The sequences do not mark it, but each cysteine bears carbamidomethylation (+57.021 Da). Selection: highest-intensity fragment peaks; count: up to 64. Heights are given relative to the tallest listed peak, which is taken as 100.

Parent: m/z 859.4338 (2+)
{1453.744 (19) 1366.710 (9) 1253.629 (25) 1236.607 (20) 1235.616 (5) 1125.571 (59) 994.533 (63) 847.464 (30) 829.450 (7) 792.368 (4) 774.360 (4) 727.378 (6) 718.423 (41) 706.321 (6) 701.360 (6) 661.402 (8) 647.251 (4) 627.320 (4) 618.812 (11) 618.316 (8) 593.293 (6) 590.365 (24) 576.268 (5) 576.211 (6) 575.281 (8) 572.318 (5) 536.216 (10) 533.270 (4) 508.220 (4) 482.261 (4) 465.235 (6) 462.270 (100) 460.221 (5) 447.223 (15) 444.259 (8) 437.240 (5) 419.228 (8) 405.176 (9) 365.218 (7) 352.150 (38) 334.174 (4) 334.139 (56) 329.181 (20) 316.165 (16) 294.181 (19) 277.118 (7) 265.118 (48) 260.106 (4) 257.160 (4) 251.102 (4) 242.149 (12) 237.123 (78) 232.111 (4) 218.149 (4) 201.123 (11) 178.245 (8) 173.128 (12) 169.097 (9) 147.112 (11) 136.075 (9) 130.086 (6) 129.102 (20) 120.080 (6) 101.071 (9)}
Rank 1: TYSLQMFEGAKPAFK
Confidence in the match: 0.99
PTMs: none
Elemental formula: C80H120N18O22S
Calculated monoisotopic mass: 1716.8545 Da
Matched intensity: 93%
Bonds covered: 13 of 14
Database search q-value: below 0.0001
Observed mass: 1716.853 Da
Residues the ladder does not order: T1-Y2
What each peak is:
{1453.744 (19)(y13) 1366.710 (9)(y12) 1253.629 (25)(y11) 1236.607 (20)(y11-NH3) 1235.616 (5)(y11-H2O) 1125.571 (59)(y10) 994.533 (63)(y9) 847.464 (30)(y8) 829.450 (7)(y8-H2O) 792.368 (4)(n/a) 774.360 (4)(n/a) 727.378 (6)(y13++) 718.423 (41)(y7) 706.321 (6)(b6-H2O) 701.360 (6)(n/a) 661.402 (8)(y6) 647.251 (4)(n/a) 627.320 (4)(y11++) 618.812 (11)(y11-NH3++) 618.316 (8)(y11-H2O++) 593.293 (6)(b5) 590.365 (24)(y5) 576.268 (5)(b5-NH3) 576.211 (6)(n/a) 575.281 (8)(b5-H2O) 572.318 (5)(n/a) 536.216 (10)(QMFE internal) 533.270 (4)(n/a) 508.220 (4)(n/a) 482.261 (4)(n/a) 465.235 (6)(b4) 462.270 (100)(y4) 460.221 (5)(SLQM internal) 447.223 (15)(b4-H2O) 444.259 (8)(y4-H2O) 437.240 (5)(a4) 419.228 (8)(n/a) 405.176 (9)(FEGA internal) 365.218 (7)(y3) 352.150 (38)(b3) 334.174 (4)(n/a) 334.139 (56)(b3-H2O) 329.181 (20)(SLQ internal) 316.165 (16)(PAF internal) 294.181 (19)(y2) 277.118 (7)(FE internal) 265.118 (48)(b2) 260.106 (4)(QM internal) 257.160 (4)(GAK internal) 251.102 (4)(YS internal) 242.149 (12)(LQ internal) 237.123 (78)(a2) 232.111 (4)(QM-CO internal) 218.149 (4)(n/a) 201.123 (11)(SL internal) 178.245 (8)(n/a) 173.128 (12)(SL-CO internal) 169.097 (9)(PA internal) 147.112 (11)(y1) 136.075 (9)(imm Y) 130.086 (6)(y1-NH3) 129.102 (20)(y1-H2O) 120.080 (6)(imm F) 101.071 (9)(imm Q)}

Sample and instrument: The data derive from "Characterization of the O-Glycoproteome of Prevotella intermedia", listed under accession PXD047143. The sample was taken from Prevotella intermedia ATCC 25611 = DSM 20706. Recorded for this sample: strain: ATCC 25611. Digestion: trypsin. Instrument used: Orbitrap Fusion Lumos.